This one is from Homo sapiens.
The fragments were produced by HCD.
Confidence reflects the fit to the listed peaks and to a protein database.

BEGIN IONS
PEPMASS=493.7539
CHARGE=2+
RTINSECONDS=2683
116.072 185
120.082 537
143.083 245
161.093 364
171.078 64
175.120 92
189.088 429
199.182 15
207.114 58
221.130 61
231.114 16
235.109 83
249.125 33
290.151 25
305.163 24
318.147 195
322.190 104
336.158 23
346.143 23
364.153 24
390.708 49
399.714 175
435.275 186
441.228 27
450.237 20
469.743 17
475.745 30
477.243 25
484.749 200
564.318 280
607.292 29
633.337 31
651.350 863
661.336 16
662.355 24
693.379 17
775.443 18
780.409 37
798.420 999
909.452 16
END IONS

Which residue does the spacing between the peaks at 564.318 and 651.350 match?
The difference is 87.032, which corresponds to serine (S), residue mass 87.032.

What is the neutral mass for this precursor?
985.493 Da, which is the difference m/z − 1.00728 multiplied by 2.

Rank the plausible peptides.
{"STFSEIFR": 0.99}

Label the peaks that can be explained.
  120.082 F immonium
  161.093 a2
  171.078 b2-H2O
  175.120 y1
  189.088 b2
  207.114 int FS-CO
  221.130 int TF-CO
  231.114 int TF-H2O
  235.109 int FS
  249.125 int TF
  305.163 y2-NH3
  318.147 b3-H2O
  322.190 y2
  336.158 b3
  346.143 int FSE-H2O
  364.153 int FSE
  390.708 y6-H2O++
  399.714 y6++
  435.275 y3
  441.228 y7-H2O++
  450.237 y7++
  484.749 prec-H2O++
  564.318 y4
  633.337 y5-H2O
  651.350 y5
  780.409 y6-H2O
  798.420 y6

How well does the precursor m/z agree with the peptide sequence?
The calculated m/z equals 493.7507; accordingly, the error equals +6.4 ppm.

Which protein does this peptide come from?
Transketolase-like protein 2 (TKTL2, Q9H0I9), residues 349 to 356.